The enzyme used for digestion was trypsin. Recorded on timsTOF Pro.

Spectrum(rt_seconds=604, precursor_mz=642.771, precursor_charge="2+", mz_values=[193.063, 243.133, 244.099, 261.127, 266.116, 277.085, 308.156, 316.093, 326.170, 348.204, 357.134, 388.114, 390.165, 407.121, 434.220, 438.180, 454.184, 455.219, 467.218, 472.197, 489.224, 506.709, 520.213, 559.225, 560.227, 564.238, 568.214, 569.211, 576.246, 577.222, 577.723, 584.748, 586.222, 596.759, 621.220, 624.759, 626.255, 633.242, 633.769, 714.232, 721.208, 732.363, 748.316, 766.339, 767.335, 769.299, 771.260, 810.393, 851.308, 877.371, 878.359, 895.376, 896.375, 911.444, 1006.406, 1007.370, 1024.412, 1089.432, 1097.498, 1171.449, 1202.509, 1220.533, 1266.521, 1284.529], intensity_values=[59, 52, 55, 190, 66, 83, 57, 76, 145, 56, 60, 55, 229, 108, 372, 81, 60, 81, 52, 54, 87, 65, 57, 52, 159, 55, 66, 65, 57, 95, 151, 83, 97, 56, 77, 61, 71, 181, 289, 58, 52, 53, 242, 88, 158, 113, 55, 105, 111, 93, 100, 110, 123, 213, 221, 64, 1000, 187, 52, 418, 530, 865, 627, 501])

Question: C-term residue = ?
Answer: Lysine [K].

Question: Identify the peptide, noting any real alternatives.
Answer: LM(ox)EENW(diox)SAEK
Confidence: strong

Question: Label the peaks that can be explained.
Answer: y8 1024.412, p 1284.529, y9 1171.449, y4 434.220, p-H2O++ 633.769, y6-H2O 748.316, b3 390.165, y8-H2O 1006.406, b2 261.127, b5 633.242, y9-NH3++ 577.723, b3-CH4SO 326.170, y7 13C 896.375, b6 851.308, y7 895.376, y7-NH3 878.359, y9++ 586.222, y9-H2O++ 577.222, y7-H2O 877.371, y6 766.339, M(ox)E internal 277.085, y8-NH3 1007.370

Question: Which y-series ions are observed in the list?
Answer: y4, y6, y7, y8 and y9.